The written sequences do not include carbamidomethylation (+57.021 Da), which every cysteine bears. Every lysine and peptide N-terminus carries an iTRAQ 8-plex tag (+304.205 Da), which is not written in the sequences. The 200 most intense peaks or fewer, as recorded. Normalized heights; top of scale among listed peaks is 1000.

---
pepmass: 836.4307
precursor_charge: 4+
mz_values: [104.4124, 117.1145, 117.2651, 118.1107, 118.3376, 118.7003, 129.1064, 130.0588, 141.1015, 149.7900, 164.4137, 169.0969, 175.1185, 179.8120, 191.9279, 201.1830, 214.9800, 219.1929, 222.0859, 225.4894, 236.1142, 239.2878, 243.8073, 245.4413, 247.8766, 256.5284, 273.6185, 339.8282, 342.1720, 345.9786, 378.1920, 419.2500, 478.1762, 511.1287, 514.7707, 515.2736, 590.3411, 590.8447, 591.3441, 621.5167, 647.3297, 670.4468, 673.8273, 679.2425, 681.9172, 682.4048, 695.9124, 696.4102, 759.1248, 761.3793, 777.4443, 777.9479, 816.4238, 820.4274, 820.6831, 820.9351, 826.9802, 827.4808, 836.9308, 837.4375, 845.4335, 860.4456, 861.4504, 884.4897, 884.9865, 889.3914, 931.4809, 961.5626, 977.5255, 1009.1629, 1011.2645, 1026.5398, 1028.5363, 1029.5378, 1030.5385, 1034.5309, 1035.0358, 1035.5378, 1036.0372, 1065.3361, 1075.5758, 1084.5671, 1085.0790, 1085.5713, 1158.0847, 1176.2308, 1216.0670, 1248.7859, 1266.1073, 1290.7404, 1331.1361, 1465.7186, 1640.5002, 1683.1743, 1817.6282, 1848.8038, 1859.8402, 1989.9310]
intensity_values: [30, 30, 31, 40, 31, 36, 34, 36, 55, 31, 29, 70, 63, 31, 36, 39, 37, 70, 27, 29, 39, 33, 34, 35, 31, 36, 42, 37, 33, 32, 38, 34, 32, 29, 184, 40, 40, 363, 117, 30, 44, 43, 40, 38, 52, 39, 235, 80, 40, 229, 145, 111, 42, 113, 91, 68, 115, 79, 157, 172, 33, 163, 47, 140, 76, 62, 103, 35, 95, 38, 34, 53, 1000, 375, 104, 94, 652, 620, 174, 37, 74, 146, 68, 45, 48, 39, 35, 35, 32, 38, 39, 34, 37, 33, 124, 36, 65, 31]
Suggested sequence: NQSNKPIYVDGEDVM(+15.99)PAVNETLER (confident)
Elemental formula: C129[13C]14H232N38[15N]2O49S
Explained intensity: 70%
Backbone bonds with an ion: 15 of 23
Observed mass: 3341.694 Da
Annotation:
175.1185 → y1
647.3297 → y5
761.3793 → y6
860.4456 → y7
931.4809 → y8
1028.5363 → y9
514.7707 → y9(2+)
419.2500 → b1
590.8447 → b5(2+)
695.9124 → b7(2+)
777.4443 → b8(2+)
826.9802 → b9(2+)
884.4897 → b10(2+)
977.5255 → b12(2+)
1035.0358 → b13(2+)
1084.5671 → b14(2+)
1158.0847 → b15(2+)
1075.5758 → b14-H2O(2+)
820.4274 → p-CH4SO(4+)
141.1015 → internal-PA-CO
169.0969 → internal-PA
117.1145 → reporter ion
118.1107 → reporter ion
515.2736 → y9(2+) M+1
591.3441 → b5(2+) M+1
696.4102 → b7(2+) M+1
777.9479 → b8(2+) M+1
820.6831 → p-CH4SO(4+) M+1
820.9351 → p-CH4SO(4+) M+2
827.4808 → b9(2+) M+1
861.4504 → y7 M+1
884.9865 → b10(2+) M+1
1029.5378 → y9 M+1
1030.5385 → y9 M+2
1035.5378 → b13(2+) M+1
1036.0372 → b13(2+) M+2
1085.0790 → b14(2+) M+1
1085.5713 → b14(2+) M+2

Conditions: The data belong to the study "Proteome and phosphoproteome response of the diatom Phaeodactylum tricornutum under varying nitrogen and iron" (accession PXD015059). Species sampled: Phaeodactylum tricornutum. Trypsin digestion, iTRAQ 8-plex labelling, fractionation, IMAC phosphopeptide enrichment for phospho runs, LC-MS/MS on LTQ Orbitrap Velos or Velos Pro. The sample: material: cells; fraction: fraction 1. Measurements were performed with LTQ Orbitrap Velos as the instrument.